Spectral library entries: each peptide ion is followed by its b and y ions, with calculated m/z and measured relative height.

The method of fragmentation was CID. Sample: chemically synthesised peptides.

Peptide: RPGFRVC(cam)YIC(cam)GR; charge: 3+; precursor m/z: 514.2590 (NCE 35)
156.095,"0.04" (b3^2)
175.119,"0.02" (y1)
232.140,"0.01" (y2)
254.161,"0.01" (b2)
307.680,"0.04" (b5^2)
334.663,"0.01" (y5^2)
357.214,"0.02" (b6^2)
392.171,"0.12" (y3)
414.678,"0.20" (y6^2)
437.229,"0.03" (b7^2)
458.251,"0.04" (b4)
464.212,"0.03" (y7^2)
505.255,"0.35" (y4)
518.761,"0.02" (b8^2)
575.303,"0.08" (b9^2)
615.797,"0.01" (y9^2)
644.308,"0.08" (y10^2)
655.318,"0.08" (b10^2)
668.318,"0.12" (y5)
683.829,"0.20" (b11^2)
692.834,"1.00" (y11^2)
713.421,"0.01" (b6)
828.349,"0.10" (y6)
873.451,"0.16" (b7)
927.418,"0.03" (y7)

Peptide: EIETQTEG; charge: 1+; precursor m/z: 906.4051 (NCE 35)
306.130,"0.01" (y3)
372.177,"0.03" (b3)
434.188,"0.05" (y4)
473.224,"0.05" (b4)
535.236,"0.17" (y5)
601.283,"0.35" (b5)
664.278,"0.09" (y6)
702.330,"0.37" (b6)
777.362,"0.04" (y7)
831.373,"1.00" (b7)

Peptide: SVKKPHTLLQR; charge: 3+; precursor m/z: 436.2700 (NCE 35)
175.119,"0.05" (y1)
187.108,"0.13" (b2)
303.178,"0.03" (y2)
339.208,"0.18" (b6^2)
389.732,"0.05" (b7^2)
416.262,"0.18" (y3)
446.274,"0.03" (b8^2)
496.804,"0.13" (y8^2)
529.346,"0.13" (y4)
560.851,"1.00" (y9^2)
566.846,"0.05" (b10^2)
630.393,"0.13" (y5)
864.505,"0.08" (y7)

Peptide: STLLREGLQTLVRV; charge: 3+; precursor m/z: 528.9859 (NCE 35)
189.087,"0.07" (b2)
243.674,"0.01" (y4^2)
274.187,"0.08" (y2)
286.182,"0.01" (b5^2)
294.197,"0.03" (y5^2)
302.171,"0.05" (b3)
350.703,"0.01" (b6^2)
358.227,"0.11" (y6^2)
373.256,"0.77" (y3)
379.214,"0.02" (b7^2)
414.769,"0.04" (y7^2)
415.255,"0.08" (b4)
435.756,"0.11" (b8^2)
443.279,"0.03" (y8^2)
486.340,"0.22" (y4)
499.785,"0.42" (b9^2)
507.801,"0.04" (y9^2)
550.309,"0.21" (b10^2)
571.356,"0.06" (b5)
585.851,"0.25" (y10^2)
587.388,"0.48" (y5)
606.851,"0.90" (b11^2)
642.393,"0.33" (y11^2)
656.385,"0.08" (b12^2)
698.935,"1.00" (y12^2)
700.399,"0.19" (b6)
715.446,"0.15" (y6)
734.436,"0.24" (b13^2)
757.420,"0.05" (b7)
828.530,"0.01" (y7)
870.504,"0.13" (b8)
885.552,"0.01" (y8)
998.563,"0.02" (b9)

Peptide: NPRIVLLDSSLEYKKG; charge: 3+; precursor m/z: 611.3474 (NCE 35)
204.134,"0.14" (y2)
212.103,"0.01" (b2)
248.150,"0.02" (y4^2)
290.682,"0.09" (b5^2)
312.671,"0.03" (y5^2)
332.229,"0.15" (y3)
347.224,"0.15" (b6^2)
368.204,"0.09" (b3)
369.213,"0.16" (y6^2)
403.766,"0.18" (b7^2)
412.729,"0.23" (y7^2)
456.245,"0.84" (y8^2)
461.279,"0.18" (b8^2)
481.288,"0.25" (b4)
495.293,"0.50" (y4)
504.795,"0.20" (b9^2)
513.759,"0.18" (y9^2)
548.311,"0.09" (b10^2)
570.301,"0.28" (y10^2)
580.357,"0.77" (b5)
604.854,"0.02" (b11^2)
624.335,"0.43" (y5)
626.843,"0.75" (y11^2)
669.375,"0.11" (b12^2)
676.377,"0.17" (y12^2)
693.441,"1.00" (b6)
732.919,"0.07" (y13^2)
737.419,"0.45" (y6)
750.906,"0.07" (b13^2)
806.525,"0.54" (b7)
814.954,"0.03" (b14^2)
824.451,"0.37" (y7)
859.496,"0.05" (y15^2)
879.001,"0.04" (b15^2)
911.483,"0.31" (y8)
921.552,"0.63" (b8)
1008.584,"0.13" (b9)
1026.510,"0.36" (y9)
1095.616,"0.15" (b10)
1139.594,"0.07" (y10)
1208.700,"0.03" (b11)
1252.678,"0.02" (y11)
1337.742,"0.05" (b12)
1500.806,"0.04" (b13)

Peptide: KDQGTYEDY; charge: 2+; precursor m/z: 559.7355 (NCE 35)
182.081,"0.27" (y1)
244.129,"0.04" (b2)
265.632,"0.02" (b5^2)
297.108,"0.49" (y2)
372.188,"0.08" (b3)
411.685,"0.03" (b7^2)
426.151,"0.13" (y3)
429.209,"0.05" (b4)
469.199,"0.30" (b8^2)
530.257,"0.53" (b5)
589.214,"0.45" (y4)
690.262,"0.07" (y5)
693.320,"0.42" (b6)
747.283,"0.22" (y6)
822.363,"0.79" (b7)
875.342,"0.06" (y7)
937.390,"1.00" (b8)
990.369,"0.01" (y8)

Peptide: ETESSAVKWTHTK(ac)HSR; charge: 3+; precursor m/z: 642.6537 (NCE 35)
231.098,"0.05" (b2)
262.151,"0.07" (y2)
285.161,"0.01" (y4^2)
335.685,"0.15" (y5^2)
360.140,"0.03" (b3)
399.210,"0.16" (y3)
404.215,"0.16" (y6^2)
416.706,"0.05" (b8^2)
447.172,"0.02" (b4)
509.746,"0.06" (b9^2)
534.204,"0.06" (b5)
547.778,"0.41" (y8^2)
560.269,"0.27" (b10^2)
569.315,"0.40" (y4)
605.241,"0.17" (b6)
611.826,"1.00" (y9^2)
628.799,"0.25" (b11^2)
661.360,"0.53" (y10^2)
670.363,"0.44" (y5)
679.323,"0.03" (b12^2)
696.878,"0.68" (y11^2)
704.310,"0.05" (b7)
740.394,"0.58" (y12^2)
764.376,"0.06" (b13^2)
783.910,"0.94" (y13^2)
807.422,"0.18" (y6)
832.905,"0.04" (b14^2)
848.432,"0.87" (y14^2)
876.421,"0.06" (b15^2)
898.956,"0.08" (y15^2)
908.470,"0.04" (y7)
1018.484,"0.02" (b9)
1094.549,"0.04" (y8)
1119.532,"0.03" (b10)
1256.591,"0.03" (b11)

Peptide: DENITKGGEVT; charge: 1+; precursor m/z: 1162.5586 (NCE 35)
359.120,"0.10" (b3)
405.198,"0.03" (y4)
472.204,"0.17" (b4)
573.251,"0.30" (b5)
590.314,"0.30" (y6)
691.362,"0.35" (y7)
701.346,"0.08" (b6)
758.368,"0.18" (b7)
804.446,"0.09" (y8)
815.389,"0.14" (b8)
918.489,"0.28" (y9)
944.432,"0.61" (b9)
1043.500,"1.00" (b10)
1047.532,"0.48" (y10)

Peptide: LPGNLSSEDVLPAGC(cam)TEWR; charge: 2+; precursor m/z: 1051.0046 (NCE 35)
361.198,"0.03" (y2)
382.208,"0.02" (b4)
490.241,"0.01" (y3)
495.293,"0.02" (b5)
591.289,"0.02" (y4)
751.319,"0.02" (y5)
798.399,"0.02" (b8)
808.341,"0.07" (y6)
879.378,"0.04" (y7)
913.426,"0.09" (b9)
976.431,"1.00" (y8)
994.463,"0.11" (y18^2)
1012.495,"0.13" (b10)
1089.515,"0.28" (y9)
1125.579,"0.18" (b11)
1188.583,"0.10" (y10)
1293.668,"0.02" (b13)
1303.610,"0.08" (y11)
1432.653,"0.03" (y12)
1519.685,"0.06" (y13)
1606.717,"0.08" (y14)
1719.801,"0.01" (y15)
1740.811,"0.02" (b17)

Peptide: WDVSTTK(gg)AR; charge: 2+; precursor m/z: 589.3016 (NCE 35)
175.119,"0.06" (y1)
246.156,"0.14" (y2)
302.114,"0.67" (b2)
345.698,"0.01" (y5^2)
389.214,"0.08" (y6^2)
401.182,"0.27" (b3)
438.749,"0.32" (y7^2)
466.727,"0.05" (b7^2)
488.294,"0.25" (y3)
496.262,"0.12" (y8^2)
502.246,"0.03" (b8^2)
589.342,"0.02" (y4)
690.389,"0.25" (y5)
777.421,"1.00" (y6)
876.490,"0.55" (y7)
932.447,"0.20" (b7)
991.517,"0.09" (y8)
1003.484,"0.06" (b8)

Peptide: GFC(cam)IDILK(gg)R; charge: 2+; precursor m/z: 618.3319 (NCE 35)
175.119,"0.03" (y1)
205.097,"0.04" (b2)
365.128,"0.52" (b3)
417.257,"0.45" (y2)
478.212,"0.10" (b4)
516.287,"1.00" (y7^2)
530.341,"0.56" (y3)
531.276,"0.10" (b8^2)
589.821,"0.13" (y8^2)
593.239,"0.19" (b5)
643.425,"0.33" (y4)
706.323,"0.22" (b6)
758.452,"0.99" (y5)
819.407,"0.17" (b7)
871.536,"0.56" (y6)
1031.567,"0.12" (y7)
1061.545,"0.23" (b8)